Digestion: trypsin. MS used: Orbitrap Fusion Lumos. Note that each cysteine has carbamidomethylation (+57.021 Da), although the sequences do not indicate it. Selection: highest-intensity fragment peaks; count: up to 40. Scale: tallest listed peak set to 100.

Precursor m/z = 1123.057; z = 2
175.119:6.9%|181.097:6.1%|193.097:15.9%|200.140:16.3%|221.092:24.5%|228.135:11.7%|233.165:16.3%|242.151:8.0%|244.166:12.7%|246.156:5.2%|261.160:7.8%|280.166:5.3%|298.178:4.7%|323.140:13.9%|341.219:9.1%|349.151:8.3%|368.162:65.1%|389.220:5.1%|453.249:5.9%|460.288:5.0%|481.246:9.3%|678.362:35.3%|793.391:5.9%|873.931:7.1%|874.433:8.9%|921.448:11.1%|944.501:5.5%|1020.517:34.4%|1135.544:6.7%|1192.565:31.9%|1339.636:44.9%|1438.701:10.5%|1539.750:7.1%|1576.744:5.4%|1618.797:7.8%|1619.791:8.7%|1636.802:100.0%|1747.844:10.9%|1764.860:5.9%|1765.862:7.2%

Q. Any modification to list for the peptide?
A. No, nothing to report.

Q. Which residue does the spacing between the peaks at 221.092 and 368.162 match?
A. Observed 147.070, residue mass 147.068, matched to phenylalanine (F).

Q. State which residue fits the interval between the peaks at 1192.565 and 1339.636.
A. The gap comes to 147.071. The residue that fits is phenylalanine (F), residue mass 147.068.

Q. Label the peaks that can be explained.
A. 1636.80 -> y_15, 368.16 -> b_3, 1339.64 -> y_12, 678.36 -> y_6, 1020.52 -> y_9, 1192.57 -> y_11, 221.09 -> b_2, 233.17 -> internal FI-CO, 200.14 -> internal VQ-CO, 193.10 -> a_2, 228.14 -> internal VQ, 921.45 -> y_8, 1747.84 -> y_16-NH3, 1438.70 -> y_13, 481.25 -> b_4, 874.43 -> y_16-H2O++ iso1, 1619.79 -> y_15-H2O iso1, 242.15 -> internal IQ, 261.16 -> internal FI, 1618.80 -> y_15-H2O, 1765.86 -> y_16 iso1, 1539.75 -> y_14, 873.93 -> y_16-H2O++, 175.12 -> y_1, 1135.54 -> y_10, 1764.86 -> y_16, 453.25 -> a_4, 793.39 -> y_7, 280.17 -> internal PTV-H2O, 246.16 -> y_2, 389.22 -> internal FIQ, 460.29 -> y_4, 298.18 -> internal PTV

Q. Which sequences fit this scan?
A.
1. GYFIQPTVFGDVQDSMTIAR: 0.99